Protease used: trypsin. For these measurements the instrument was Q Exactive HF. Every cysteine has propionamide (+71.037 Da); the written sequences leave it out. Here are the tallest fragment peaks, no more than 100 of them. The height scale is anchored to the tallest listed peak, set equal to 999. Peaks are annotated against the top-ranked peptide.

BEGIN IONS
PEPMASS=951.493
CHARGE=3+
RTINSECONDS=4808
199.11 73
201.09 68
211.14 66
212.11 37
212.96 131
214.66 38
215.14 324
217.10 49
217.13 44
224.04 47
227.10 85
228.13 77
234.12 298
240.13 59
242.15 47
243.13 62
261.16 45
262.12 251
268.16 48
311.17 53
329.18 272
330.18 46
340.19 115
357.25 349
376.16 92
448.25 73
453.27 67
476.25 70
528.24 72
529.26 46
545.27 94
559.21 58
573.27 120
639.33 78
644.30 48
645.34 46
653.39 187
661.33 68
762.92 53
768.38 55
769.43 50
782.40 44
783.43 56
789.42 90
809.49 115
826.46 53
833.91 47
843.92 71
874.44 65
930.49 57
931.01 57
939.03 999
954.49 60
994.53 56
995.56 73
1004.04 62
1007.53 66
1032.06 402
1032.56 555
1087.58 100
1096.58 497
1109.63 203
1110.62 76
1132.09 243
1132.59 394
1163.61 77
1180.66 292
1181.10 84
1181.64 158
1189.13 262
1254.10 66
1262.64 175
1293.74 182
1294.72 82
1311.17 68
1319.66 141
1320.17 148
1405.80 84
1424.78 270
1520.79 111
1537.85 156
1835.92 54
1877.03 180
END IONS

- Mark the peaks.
  357.25 (y3) | 653.39 (y6) | 809.49 (y7) | 995.56 (y8) | 1109.63 (y9) | 1180.66 (y10) | 1293.74 (y11) | 1424.78 (y12) | 1537.85 (y13) | 769.43 (y13++) | 1877.03 (y16) | 939.03 (y16++) | 1032.06 (y18++) | 1096.58 (y19++) | 1132.09 (y20++) | 1189.13 (y21++) | 1262.64 (y22++) | 1319.66 (y23++) | 215.14 (b2) | 329.18 (b3) | 476.25 (b4) | 661.33 (b6) | 1163.61 (y10-NH3) | 994.53 (y17-H2O++) | 1087.58 (y19-H2O++) | 1311.17 (y23-NH3++) | 311.17 (b3-H2O) | 573.27 (b5-NH3) | 644.30 (b6-NH3) | 448.25 (a4) | 199.11 (int(EP-CO)) | 201.09 (int(AE)) | 211.14 (int(PL)) | 227.10 (int(EP)) | 228.13 (int(LN)) | 234.12 (int(NF-CO)) | 243.13 (int(EL)) | 262.12 (int(NF)) | 340.19 (int(PEL)) | 376.16 (int(NFN)) | 453.27 (int(PELL)) | 1032.56 (y18++ M+1) | 1132.59 (y20++ M+1)

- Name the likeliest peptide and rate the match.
  TLNFNAEGEPELLMLANWRPAQPLK (99%)

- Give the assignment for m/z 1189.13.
  The peak at m/z 1189.13 is y21++: the last 21 residues (NAEGEPELLMLANWRPAQPLK), charge 2+.